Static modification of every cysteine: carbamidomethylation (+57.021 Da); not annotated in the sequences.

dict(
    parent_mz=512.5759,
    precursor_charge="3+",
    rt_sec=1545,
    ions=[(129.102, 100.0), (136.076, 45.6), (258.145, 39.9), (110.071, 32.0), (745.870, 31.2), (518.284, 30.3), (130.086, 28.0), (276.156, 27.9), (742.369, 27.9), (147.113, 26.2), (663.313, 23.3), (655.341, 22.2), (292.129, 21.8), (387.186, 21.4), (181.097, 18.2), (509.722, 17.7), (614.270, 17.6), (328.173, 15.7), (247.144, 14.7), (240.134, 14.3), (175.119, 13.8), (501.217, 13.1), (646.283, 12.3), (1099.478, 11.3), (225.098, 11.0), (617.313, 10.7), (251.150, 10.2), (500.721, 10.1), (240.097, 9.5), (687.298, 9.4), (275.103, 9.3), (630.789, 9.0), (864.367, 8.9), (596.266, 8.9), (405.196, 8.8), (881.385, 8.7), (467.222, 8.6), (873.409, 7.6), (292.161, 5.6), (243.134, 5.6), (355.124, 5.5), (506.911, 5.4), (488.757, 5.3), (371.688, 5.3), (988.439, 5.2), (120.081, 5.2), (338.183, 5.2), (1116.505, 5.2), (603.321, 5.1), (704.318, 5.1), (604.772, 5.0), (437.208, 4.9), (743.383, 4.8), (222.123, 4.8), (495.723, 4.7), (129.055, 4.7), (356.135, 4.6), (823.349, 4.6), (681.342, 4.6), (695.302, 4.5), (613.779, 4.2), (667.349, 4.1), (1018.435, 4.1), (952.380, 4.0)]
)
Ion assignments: 110.071 -> imm H; 129.102 -> y1-H2O; 130.086 -> y1-NH3; 136.076 -> imm Y; 147.113 -> y1; 225.098 -> int SH; 243.134 -> int LE; 251.150 -> int HL; 258.145 -> y2-H2O; 276.156 -> y2; 292.129 -> int YQ; 292.161 -> b2; 328.173 -> y5^2+; 338.183 -> int SHL; 356.135 -> int MSH; 371.688 -> y6^2+; 387.186 -> y3-H2O; 405.196 -> y3; 437.208 -> y7^2+; 467.222 -> int SHLE; 500.721 -> b8-H2O^2+; 501.217 -> b8-NH3^2+; 506.911 -> p-NH3^3+; 509.722 -> b8^2+; 518.284 -> y4; 613.779 -> y10-H2O^2+; 614.270 -> y10-NH3^2+; 630.789 -> b10^2+; 646.283 -> b5-NH3; 655.341 -> y5; 663.313 -> b5; 695.302 -> b11^2+; 704.318 -> y11^2+; 742.369 -> y6; 864.367 -> b7-NH3; 873.409 -> y7; 881.385 -> b7; 988.439 -> y8; 1018.435 -> b8; 1099.478 -> y9-NH3; 1116.505 -> y9
Call: KYQQN(deam)MSHLEEK
Confidence: probable
Theoretical neutral mass: 1534.7086 Da; Share of listed intensity explained: 77%; Bonds covered: 11 of 11; Protein: Multimerin-1 (MMRN1, Q13201); Position in protein: 836-847; Taxon: Homo sapiens; Observed mass: 1534.706 Da; Order not fixed by the main ion series: none

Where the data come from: In terms of species, the sample is from Homo sapiens. enzyme=trypsin. The fragments were produced by HCD.